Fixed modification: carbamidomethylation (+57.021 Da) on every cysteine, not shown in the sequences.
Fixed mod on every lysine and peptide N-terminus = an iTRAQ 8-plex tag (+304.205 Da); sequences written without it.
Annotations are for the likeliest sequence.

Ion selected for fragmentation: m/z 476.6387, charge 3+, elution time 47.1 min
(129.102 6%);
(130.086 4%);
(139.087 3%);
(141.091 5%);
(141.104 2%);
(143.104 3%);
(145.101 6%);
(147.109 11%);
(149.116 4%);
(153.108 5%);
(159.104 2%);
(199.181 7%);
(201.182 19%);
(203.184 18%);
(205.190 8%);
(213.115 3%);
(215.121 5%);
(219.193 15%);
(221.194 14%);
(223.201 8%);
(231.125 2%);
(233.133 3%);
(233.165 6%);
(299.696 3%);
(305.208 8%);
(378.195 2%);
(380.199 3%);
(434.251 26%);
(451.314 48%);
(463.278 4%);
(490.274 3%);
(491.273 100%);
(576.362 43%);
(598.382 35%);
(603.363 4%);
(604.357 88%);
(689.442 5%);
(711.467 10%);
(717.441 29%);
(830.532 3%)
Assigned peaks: 451.314 = y1 +K; 598.382 = y2 +F; 299.696 = y2²⁺; 711.467 = y3 +L; 434.251 = b1 +E; 491.273 = b2 +G; 604.357 = b3 +I; 717.441 = b4 +I; 830.532 = b5 +L; 463.278 = a2; 576.362 = a3; 689.442 = a4; 305.208 = intact tag
Peptide: EGIILFK 99%
Modified residues: only the fixed ones | Formula: C54[13C]14H114N14[15N]2O16 | Precursor error: -4.6 ppm | Bonds covered: 6 of 6 | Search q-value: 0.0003 | Neutral mass: 1426.894 Da | Order not shown by the fragments: none

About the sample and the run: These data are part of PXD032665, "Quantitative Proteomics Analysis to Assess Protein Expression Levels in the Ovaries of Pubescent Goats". The sample comes from Capra hircus. Experimental condition: strain: Anhui white goat; material: ovary; itraq mix: prepubertal and pubertal ovaries. Proteins were cut into peptides with trypsin. Source instrument: Q Exactive HF.